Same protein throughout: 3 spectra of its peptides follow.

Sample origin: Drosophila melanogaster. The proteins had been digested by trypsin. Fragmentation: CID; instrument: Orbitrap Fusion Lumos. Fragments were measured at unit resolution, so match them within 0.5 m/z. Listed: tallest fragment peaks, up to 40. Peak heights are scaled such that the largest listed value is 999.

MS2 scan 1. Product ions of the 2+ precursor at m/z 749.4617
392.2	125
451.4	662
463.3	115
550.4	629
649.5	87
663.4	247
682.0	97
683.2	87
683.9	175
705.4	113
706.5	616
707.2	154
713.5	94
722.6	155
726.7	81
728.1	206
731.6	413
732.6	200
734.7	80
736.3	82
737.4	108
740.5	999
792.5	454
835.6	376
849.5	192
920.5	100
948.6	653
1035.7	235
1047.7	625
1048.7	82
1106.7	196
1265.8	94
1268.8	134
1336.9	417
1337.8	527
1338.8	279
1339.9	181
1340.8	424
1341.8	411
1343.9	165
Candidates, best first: {"[TMTpro]-SASIEGVVK[TMTpro]": 0.99}
Ions assigned:
parent-H2O++ 740.5
y1+ 451.4
y6+ or b7+ 948.6
y2+ or b3+ 550.4
b8+ 1047.7
y4+ 706.5
b5+ 792.5
y5+ 835.6
b4+ 663.4
y7+ 1035.7
y8+ 1106.7
b6+ 849.5
b1+ 392.2
b2+ 463.3
y3+ 649.5
b8+ M+1 1048.7

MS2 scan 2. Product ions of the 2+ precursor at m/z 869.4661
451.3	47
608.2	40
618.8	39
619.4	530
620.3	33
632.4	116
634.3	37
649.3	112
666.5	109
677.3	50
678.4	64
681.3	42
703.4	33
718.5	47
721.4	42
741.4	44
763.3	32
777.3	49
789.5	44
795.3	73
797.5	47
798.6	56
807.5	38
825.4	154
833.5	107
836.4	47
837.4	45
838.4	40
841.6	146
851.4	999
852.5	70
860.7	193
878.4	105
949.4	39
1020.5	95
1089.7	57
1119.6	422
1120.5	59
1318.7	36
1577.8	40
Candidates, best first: {"[TMTpro]-DNDGGDAAVPAK[TMTpro]": 0.99}
Ions assigned:
y3+ 619.4
b9+ 1119.6
b3-NH3+ 632.4
b3+ 649.3
b6+ 878.4
b8+ 1020.5
a4+ 678.4
b9+ M+1 1120.5
y9+ 1089.7
y1+ 451.3
y4+ 718.5
y5+ 789.5
b7+ 949.4
y11+ 1318.7
y3+ M+1 620.3
b5+ 763.3

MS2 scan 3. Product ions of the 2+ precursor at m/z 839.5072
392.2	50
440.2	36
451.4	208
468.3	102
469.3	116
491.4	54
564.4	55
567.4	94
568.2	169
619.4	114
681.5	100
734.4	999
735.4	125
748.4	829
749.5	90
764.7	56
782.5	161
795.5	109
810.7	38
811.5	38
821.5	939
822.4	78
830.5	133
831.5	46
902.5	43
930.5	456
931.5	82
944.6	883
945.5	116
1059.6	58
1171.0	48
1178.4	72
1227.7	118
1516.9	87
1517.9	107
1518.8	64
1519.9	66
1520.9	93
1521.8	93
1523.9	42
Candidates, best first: {"[TMTpro]-SVQDPVPSIK[TMTpro]": 0.99}
Ions assigned:
b4+ 734.4
y6+ 944.6
y4+ 748.4
b6+ 930.5
y1+ 451.4
b4+ M+1 735.4
b9+ 1227.7
y6+ M+1 945.5
b3+ 619.4
y4+ M+1 749.5
b6+ M+1 931.5
y7+ 1059.6
y2+ 564.4
b2+ 491.4
b1+ 392.2
b5+ 831.5
a6+ 902.5

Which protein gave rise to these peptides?
Ribosomal L1 domain-containing protein CG13096 (CG13096, Q9VLK2).

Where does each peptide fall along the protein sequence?
SASIEGVVK (15-23), SVQDPVPSIK (156-165), DNDGGDAAVPAK (584-595).

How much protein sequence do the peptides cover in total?
5%, that is 31 of 681 residues.